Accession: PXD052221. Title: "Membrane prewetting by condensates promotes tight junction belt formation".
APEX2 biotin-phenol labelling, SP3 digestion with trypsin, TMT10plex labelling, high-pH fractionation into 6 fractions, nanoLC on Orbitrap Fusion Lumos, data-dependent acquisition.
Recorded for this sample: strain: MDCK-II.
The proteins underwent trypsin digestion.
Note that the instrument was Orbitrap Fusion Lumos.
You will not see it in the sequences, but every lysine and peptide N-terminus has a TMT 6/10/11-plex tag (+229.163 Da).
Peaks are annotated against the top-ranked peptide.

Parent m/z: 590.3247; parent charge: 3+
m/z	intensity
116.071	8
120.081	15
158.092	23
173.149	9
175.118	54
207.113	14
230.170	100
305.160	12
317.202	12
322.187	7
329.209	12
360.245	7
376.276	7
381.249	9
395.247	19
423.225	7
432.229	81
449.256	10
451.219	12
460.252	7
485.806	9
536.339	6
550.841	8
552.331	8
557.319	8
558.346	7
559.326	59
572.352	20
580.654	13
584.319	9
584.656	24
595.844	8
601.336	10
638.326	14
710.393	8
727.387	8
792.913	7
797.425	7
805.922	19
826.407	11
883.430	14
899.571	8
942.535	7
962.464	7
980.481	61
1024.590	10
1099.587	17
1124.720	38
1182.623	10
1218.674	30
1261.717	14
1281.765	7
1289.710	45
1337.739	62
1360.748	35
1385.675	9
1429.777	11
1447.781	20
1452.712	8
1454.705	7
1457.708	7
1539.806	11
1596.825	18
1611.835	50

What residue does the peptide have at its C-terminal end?
R, that is, arginine.

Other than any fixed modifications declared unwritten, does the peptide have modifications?
Modifications to report: none.

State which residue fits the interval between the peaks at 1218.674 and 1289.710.
The gap equals 71.036 and corresponds to alanine (A), which has a residue mass of 71.037.

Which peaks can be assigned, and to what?
120.081 -> imm. F; 158.092 -> y1-17; 175.118 -> y1; 230.170 -> whole tag; 305.160 -> y2-17; 317.202 -> b1; 322.187 -> y2; 395.247 -> b3^2+; 432.229 -> b2; 557.319 -> b7-18^2+; 584.319 -> prec-18^3+; 638.326 -> y6; 826.407 -> y8; 883.430 -> y9; 962.464 -> y10-18; 980.481 -> y10; 1218.674 -> b8; 1261.717 -> a9; 1289.710 -> b9; 1337.739 -> y11; 1360.748 -> b10; 1429.777 -> b11-18; 1447.781 -> b11

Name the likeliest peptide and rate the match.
{"SDKPGSTSAASFR": "secure, 99%"}

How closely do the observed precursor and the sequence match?
Referenced to the computed m/z of 590.3246, the error is +0.1 ppm.

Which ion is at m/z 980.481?
mz=980.481; ion=y10; description=the last 10 residues (PGSTSAASFR), charge 1+

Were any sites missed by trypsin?
None.